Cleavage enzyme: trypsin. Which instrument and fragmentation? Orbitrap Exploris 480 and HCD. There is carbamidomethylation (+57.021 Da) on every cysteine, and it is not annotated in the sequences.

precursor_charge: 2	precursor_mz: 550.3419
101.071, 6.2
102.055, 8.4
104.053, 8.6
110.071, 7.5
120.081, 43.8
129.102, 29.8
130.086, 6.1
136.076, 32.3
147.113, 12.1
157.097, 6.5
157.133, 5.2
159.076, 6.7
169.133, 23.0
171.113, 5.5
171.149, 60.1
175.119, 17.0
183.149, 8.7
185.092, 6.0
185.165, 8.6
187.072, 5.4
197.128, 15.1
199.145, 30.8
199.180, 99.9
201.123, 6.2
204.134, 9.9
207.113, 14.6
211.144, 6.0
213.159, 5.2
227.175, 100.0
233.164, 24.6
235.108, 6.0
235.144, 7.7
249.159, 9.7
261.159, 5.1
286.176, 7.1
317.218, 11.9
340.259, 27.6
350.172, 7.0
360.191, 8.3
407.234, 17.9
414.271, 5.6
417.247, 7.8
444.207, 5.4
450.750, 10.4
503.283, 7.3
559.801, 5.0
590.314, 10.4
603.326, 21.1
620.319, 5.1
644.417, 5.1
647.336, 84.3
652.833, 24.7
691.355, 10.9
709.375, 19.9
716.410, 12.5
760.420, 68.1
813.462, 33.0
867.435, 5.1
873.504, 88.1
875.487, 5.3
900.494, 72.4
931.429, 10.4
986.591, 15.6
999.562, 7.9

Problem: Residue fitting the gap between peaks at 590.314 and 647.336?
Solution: The residue mass of glycine (G) is 57.021, which matches the gap of 57.022.

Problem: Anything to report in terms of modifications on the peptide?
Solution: No modifications to list.

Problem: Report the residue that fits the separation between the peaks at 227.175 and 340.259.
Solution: For a gap of 113.084, the match is leucine or isoleucine (L/I), with residue mass 113.084.

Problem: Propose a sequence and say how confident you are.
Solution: ILLLGSGELGK [0.99]

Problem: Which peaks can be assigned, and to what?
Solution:
227.175	b2
199.180	a2
873.504	y9
647.336	y7
760.420	y8
129.102	y1-H2O
340.259	b3
986.591	y10
147.113	y1
317.218	y3
590.314	y6
204.134	y2
102.055	imm(E)
503.283	y5
159.076	int(GE-CO)
130.086	y1-NH3
171.113	int(LG)
187.072	int(GE)
Probably co-isolated: VVSPLWLER (2+, m/z 549.82): y1 175.119, b2 199.145, b3 286.176, y3 417.247, y4 603.326, y5 716.410, y6 813.462, y7 900.494, y8 999.562